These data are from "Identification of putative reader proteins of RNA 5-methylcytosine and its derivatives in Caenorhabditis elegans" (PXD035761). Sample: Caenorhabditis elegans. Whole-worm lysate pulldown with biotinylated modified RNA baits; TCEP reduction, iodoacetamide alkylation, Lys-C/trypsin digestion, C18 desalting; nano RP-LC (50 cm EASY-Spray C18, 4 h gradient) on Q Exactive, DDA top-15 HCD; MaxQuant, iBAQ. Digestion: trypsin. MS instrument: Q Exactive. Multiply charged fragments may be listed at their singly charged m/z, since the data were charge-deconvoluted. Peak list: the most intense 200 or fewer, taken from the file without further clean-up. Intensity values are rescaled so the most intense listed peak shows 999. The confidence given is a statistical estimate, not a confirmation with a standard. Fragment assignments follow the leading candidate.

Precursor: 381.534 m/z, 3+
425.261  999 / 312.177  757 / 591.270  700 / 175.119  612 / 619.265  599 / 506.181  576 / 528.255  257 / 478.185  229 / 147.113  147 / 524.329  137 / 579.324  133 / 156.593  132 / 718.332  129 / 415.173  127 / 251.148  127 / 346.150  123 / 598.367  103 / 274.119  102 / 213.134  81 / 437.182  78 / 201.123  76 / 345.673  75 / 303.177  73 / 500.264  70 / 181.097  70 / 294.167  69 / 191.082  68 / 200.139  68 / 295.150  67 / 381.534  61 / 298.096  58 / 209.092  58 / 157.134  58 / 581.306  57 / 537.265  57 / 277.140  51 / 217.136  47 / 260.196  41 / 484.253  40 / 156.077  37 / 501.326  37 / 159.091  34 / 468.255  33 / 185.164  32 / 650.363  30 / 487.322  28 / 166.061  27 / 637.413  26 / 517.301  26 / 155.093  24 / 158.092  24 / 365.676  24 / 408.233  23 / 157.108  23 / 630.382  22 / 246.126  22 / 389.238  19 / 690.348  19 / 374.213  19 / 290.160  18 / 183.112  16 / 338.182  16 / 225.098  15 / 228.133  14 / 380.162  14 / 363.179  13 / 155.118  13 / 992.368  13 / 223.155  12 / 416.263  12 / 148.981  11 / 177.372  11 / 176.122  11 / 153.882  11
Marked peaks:
175.119,y1
312.177,y2
156.593,y2²⁺
425.261,y3
213.134,y3²⁺
524.329,y4
637.413,y5
209.092,b2
346.150,b3
506.181,b4
619.265,b5
718.332,b6
157.108,y1-H2O
158.092,y1-NH3
294.167,y2-H2O
295.150,y2-NH3
408.233,y3-NH3
191.082,b2-H2O
181.097,a2
478.185,a4
591.270,a5
381.534,prec³⁺
223.155,internal-IH-CO
246.126,internal-C(+57.02)L-CO
251.148,internal-IH
274.119,internal-C(+57.02)L
298.096,internal-HC(+57.02)
176.122,y1 isotope
Putative peptide: (-17.03)-QPHC(+57.02)LVIHR (0.99)
Modifications: cyclisation to pyroglutamate on the N-terminus and carbamidomethylation on C4
Chemical formula: C50H79N17O12S
Calculated mass: 1141.5815 Da
Intensity explained: 73%
Bond coverage: 7 of 8
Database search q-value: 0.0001